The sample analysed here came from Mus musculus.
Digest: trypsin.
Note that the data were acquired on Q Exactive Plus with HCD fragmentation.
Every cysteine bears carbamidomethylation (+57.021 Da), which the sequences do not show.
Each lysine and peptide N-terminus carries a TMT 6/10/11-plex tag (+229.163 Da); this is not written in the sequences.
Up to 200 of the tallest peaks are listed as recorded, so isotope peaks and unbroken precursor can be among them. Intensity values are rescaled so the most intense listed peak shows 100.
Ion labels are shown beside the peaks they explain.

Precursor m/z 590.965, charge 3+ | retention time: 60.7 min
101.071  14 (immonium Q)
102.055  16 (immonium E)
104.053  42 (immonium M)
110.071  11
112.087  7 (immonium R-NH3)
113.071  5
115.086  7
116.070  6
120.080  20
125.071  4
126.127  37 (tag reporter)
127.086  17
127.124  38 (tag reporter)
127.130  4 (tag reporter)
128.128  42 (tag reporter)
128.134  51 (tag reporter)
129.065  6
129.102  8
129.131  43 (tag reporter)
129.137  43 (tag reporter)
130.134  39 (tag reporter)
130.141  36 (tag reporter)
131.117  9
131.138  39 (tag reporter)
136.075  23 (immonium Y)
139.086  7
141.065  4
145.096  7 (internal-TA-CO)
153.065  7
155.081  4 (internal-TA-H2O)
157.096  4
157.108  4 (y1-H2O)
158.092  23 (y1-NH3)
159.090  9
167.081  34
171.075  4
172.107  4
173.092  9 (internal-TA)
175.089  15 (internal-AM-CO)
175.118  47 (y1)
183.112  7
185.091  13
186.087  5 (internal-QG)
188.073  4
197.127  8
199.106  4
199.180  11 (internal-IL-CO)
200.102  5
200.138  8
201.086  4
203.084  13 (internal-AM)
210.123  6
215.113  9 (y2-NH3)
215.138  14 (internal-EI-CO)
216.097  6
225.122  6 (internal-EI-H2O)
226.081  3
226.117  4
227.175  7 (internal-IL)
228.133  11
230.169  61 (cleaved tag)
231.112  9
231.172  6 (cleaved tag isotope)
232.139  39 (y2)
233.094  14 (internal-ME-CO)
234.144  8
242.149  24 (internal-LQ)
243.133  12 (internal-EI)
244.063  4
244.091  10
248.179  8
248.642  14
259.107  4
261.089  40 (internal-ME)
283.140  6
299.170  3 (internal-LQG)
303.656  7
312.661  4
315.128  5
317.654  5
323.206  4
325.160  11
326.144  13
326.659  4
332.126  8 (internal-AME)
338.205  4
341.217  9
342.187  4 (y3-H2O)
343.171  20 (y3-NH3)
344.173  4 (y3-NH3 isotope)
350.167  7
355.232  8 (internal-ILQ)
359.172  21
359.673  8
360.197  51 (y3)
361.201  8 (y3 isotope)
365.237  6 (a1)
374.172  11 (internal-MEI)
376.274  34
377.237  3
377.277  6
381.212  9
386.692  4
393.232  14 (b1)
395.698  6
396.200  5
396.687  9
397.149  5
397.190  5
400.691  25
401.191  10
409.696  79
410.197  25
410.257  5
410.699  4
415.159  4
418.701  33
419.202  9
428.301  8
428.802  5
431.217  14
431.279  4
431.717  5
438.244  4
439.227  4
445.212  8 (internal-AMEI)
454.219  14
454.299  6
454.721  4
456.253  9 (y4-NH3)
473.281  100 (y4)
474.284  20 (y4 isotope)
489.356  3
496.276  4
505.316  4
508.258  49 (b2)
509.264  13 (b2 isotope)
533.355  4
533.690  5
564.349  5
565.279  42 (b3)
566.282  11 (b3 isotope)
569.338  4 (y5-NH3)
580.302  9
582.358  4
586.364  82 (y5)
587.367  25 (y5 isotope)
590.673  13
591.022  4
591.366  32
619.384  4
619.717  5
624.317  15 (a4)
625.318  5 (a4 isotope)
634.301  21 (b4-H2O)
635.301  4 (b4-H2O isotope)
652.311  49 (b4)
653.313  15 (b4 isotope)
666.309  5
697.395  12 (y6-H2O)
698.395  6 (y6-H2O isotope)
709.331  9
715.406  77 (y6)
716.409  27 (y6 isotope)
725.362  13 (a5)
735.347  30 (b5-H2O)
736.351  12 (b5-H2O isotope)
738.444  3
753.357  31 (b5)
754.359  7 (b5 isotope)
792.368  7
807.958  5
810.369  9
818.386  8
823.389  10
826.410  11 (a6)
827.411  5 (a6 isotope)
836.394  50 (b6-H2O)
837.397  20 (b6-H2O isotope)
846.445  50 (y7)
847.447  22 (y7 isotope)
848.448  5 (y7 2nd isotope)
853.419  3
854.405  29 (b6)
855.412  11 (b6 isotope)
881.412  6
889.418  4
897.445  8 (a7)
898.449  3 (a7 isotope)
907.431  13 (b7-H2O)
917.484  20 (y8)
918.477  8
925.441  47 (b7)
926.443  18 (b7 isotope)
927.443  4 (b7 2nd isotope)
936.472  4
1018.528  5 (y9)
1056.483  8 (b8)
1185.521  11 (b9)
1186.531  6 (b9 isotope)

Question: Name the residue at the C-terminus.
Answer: Arginine (R)

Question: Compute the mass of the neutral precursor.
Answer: Computed: 1769.873 Da. Method: (m/z − 1.00728) × 3.

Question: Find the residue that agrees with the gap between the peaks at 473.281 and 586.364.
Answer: It works out to 113.083, which fits leucine or isoleucine (L/I) (residue mass 113.084).

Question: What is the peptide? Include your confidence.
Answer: YDGSTTAMEILQGR (99%)

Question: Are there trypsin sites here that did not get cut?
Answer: No.

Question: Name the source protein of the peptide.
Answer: WW domain-containing oxidoreductase (Wwox, Q91WL8), residues 107 to 120.